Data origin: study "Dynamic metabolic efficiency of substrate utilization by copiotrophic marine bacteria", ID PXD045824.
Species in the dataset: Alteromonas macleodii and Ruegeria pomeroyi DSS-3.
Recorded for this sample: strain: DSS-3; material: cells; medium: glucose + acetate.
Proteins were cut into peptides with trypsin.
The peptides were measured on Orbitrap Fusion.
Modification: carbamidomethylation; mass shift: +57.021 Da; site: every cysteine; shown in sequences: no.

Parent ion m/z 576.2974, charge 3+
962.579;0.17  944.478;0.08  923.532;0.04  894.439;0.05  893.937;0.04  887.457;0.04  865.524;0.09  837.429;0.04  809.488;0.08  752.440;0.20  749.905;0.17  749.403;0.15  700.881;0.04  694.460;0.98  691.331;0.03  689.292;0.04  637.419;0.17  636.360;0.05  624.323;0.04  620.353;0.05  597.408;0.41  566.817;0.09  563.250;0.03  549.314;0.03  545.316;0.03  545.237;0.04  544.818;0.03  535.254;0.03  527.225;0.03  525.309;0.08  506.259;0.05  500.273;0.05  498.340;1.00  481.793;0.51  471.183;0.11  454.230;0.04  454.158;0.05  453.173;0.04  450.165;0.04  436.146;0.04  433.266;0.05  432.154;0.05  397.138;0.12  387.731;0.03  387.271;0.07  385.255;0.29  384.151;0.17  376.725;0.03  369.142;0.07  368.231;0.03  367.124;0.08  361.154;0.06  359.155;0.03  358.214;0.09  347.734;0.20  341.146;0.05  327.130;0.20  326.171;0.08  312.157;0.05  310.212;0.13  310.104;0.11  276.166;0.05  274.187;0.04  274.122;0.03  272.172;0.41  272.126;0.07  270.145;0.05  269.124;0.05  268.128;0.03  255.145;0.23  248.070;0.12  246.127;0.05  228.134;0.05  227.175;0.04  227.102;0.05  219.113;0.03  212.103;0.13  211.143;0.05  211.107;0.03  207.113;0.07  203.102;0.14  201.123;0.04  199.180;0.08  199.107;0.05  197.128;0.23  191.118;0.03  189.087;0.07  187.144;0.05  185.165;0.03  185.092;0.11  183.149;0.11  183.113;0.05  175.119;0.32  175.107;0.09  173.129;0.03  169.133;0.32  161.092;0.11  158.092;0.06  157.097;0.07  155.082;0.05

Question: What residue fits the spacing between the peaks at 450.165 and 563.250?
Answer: The spacing comes out at 113.085. That corresponds to leucine or isoleucine (L/I), residue mass 113.084.

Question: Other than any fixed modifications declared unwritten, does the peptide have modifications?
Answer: No, nothing to report.

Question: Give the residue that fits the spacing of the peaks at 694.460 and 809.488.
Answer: The gap equals 115.028 and corresponds to aspartate (D), which has a residue mass of 115.027.

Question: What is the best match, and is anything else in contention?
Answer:
- TTSCLSGPNDPVIIPR [confident]

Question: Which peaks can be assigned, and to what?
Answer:
498.340,y4
694.460,y6
272.172,y2
597.408,y5
175.119,y1
169.133,PV-CO internal
385.255,y3
197.128,PV internal
255.145,y2-NH3
327.130,PND internal
347.734,y6^2
384.151,GPND internal
203.102,b2
310.212,PVI internal
212.103,PN internal
248.070,SC internal
161.092,TS-CO internal
185.092,b2-H2O
183.149,IP-CO internal
175.107,a2
199.180,II-CO internal
809.488,y7
272.126,b3-H2O
189.087,TS internal
158.092,y1-NH3
361.154,SCL internal
432.154,b4-H2O
183.113,LS-H2O internal
312.157,DPV internal
269.124,GPN internal
155.082,GP internal
211.143,IP internal
246.127,CL-CO internal
201.123,LS internal
689.292,b7-H2O
545.237,b5-H2O
923.532,y8
227.175,II internal
450.165,b4
563.250,b5
274.122,CL internal
368.231,y3-NH3
173.129,LS-CO internal
535.254,a5

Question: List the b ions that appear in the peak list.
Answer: b2, b4 and b5.